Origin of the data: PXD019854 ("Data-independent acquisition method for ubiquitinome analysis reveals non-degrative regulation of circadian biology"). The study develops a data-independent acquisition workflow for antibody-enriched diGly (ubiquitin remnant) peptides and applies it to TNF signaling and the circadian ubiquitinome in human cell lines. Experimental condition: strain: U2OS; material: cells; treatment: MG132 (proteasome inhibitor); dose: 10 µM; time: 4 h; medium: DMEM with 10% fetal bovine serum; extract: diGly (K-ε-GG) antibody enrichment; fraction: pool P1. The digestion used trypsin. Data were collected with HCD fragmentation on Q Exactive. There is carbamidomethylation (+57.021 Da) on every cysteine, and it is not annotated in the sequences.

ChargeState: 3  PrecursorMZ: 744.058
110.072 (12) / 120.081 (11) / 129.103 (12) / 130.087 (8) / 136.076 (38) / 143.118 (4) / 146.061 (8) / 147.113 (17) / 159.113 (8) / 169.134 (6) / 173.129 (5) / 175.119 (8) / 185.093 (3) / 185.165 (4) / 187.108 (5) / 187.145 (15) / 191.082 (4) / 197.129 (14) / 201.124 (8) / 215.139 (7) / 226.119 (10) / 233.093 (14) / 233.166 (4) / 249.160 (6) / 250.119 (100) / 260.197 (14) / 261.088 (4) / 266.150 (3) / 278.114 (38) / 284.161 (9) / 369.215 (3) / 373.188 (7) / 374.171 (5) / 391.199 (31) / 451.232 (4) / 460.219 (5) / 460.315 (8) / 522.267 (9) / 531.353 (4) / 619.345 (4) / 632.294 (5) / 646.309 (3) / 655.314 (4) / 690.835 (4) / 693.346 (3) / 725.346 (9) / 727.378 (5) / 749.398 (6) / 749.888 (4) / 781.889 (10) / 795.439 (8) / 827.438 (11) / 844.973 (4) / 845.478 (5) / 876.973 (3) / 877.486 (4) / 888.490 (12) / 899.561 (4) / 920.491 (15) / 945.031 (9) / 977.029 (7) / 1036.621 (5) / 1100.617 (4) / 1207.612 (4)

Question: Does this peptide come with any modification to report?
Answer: Yes, it is modified: oxidation on M12.

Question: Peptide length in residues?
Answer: 20 amino acid residues.

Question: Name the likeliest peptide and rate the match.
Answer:
1. NYLSVSLSEHHM[Oxidation]ATLASIIK (99%)

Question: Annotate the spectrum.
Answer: [(250.119, "a(2)"), (278.114, "b(2)"), (136.076, "Y immonium"), (391.199, "b(3)"), (147.113, "y(1)"), (187.145, "y(3)^2+"), (920.491, "y(17)^2+"), (260.197, "y(2)"), (197.129, "int TL-18"), (888.490, "y(17)-64^2+"), (110.072, "H immonium"), (129.103, "y(1)-18"), (827.438, "y(15)^2+"), (945.031, "y(18)-64^2+"), (130.087, "y(1)-17"), (201.124, "int LS"), (795.439, "y(15)-64^2+"), (460.315, "y(4)"), (159.113, "int SV-28"), (215.139, "int TL"), (977.029, "y(18)^2+"), (373.188, "b(3)-18"), (374.171, "b(3)-17"), (187.108, "int SV"), (173.129, "int LS-28"), (460.219, "b(4)-18"), (1036.621, "y(10)-64"), (727.378, "y(13)^2+"), (845.478, "y(16)-64^2+ iso1"), (261.088, "b(2)-17"), (619.345, "y(11)^2+"), (531.353, "y(5)"), (844.973, "y(16)-64^2+"), (1100.617, "y(10)"), (899.561, "y(9)-64"), (876.973, "y(16)^2+")]

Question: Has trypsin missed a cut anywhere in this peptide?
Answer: No site was missed.